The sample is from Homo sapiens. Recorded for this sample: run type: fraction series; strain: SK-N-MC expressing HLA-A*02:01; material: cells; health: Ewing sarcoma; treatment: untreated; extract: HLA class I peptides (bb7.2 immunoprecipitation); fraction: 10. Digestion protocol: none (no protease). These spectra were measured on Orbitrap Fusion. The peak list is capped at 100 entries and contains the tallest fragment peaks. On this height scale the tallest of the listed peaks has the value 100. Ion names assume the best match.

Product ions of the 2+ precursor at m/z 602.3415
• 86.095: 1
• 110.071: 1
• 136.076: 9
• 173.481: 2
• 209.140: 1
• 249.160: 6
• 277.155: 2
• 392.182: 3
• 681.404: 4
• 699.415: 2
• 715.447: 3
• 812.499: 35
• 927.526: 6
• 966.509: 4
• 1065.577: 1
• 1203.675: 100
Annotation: 715.447 -> y6, 812.499 -> y7 +P, 927.526 -> y8 +D, 277.155 -> b2 +YL, 392.182 -> b3 +D, 249.160 -> a2, 1203.675 -> precursor, 681.404 -> internal PGLREK, 86.095 -> Imm-L/I, 136.076 -> Imm-Y
Assignment: YLDPGLREKL
Confidence in the match: 90%
Precursor mass error: +2.1 ppm
Precursor neutral mass: 1202.668 Da
Order not shown by the fragments: Y1-L2, G5-L10